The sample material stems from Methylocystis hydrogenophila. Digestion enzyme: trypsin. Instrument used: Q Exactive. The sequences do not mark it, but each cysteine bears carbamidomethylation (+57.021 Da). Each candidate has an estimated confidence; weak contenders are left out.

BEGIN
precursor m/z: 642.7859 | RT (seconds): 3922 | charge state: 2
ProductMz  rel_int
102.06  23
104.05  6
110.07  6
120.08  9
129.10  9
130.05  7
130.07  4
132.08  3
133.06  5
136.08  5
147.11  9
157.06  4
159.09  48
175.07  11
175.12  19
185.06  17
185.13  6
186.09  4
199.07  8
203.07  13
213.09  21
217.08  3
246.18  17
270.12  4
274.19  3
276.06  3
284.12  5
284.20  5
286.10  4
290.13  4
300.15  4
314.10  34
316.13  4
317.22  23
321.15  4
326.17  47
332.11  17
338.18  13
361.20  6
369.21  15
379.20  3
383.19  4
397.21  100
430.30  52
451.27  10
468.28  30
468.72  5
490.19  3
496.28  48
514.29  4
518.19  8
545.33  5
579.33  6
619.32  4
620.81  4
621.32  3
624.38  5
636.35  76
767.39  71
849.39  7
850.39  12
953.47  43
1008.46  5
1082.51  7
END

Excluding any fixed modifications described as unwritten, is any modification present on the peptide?
No modification to report.

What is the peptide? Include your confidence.
1. DSEWMGQIYR (confidence 99%)

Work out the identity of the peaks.
636.35 = y5; 767.39 = y6; 159.09 = immonium W; 953.47 = y7; 314.10 = b3-H2O; 102.06 = immonium E; 175.12 = y1; 332.11 = b3; 185.06 = b2-H2O; 338.18 = y2; 203.07 = b2; 175.07 = a2; 451.27 = y3; 199.07 = internal SE-H2O; 518.19 = b4; 1082.51 = y8; 579.33 = y4; 104.05 = immonium M; 468.72 = y7-NH3 2+; 136.08 = immonium Y; 321.15 = y2-NH3; 619.32 = y5-NH3; 186.09 = internal GQ; 217.08 = internal SE; 490.19 = a4